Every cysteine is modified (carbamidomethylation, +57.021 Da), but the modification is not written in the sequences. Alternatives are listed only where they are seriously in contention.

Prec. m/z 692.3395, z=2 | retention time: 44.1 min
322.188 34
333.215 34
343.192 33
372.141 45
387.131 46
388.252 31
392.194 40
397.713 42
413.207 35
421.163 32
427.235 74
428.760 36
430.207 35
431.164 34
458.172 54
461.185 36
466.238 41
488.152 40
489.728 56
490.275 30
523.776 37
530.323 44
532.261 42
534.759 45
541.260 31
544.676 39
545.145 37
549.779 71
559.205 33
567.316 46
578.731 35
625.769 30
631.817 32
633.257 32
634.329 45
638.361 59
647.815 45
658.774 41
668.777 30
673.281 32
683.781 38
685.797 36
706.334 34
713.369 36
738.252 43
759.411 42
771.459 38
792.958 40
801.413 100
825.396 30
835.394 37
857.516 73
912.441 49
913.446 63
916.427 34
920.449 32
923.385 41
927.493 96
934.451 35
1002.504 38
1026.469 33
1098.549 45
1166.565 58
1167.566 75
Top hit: LGDPAEYAHLVQA
Estimated probability: 99%
PTMs: none | Formula: C62H94N16O20 | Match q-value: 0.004 | Measured neutral mass: 1382.664 Da | Order not fixed by the main ion series: L1-D3, P4-E6, Y7-A8, H9-V11
Identified fragments: 801.413 -> y7, 1167.566 -> b11+i, 549.779 -> y10^2, 1166.565 -> b11, 912.441 -> y8-H2O, 567.316 -> y5, 647.815 -> b12^2, 1098.549 -> y10, 541.260 -> y10-NH3^2

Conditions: Recorded for this sample: organism: Macaca fascicularis; material: sperm. For digestion, trypsin was used. Measured on timsTOF Pro.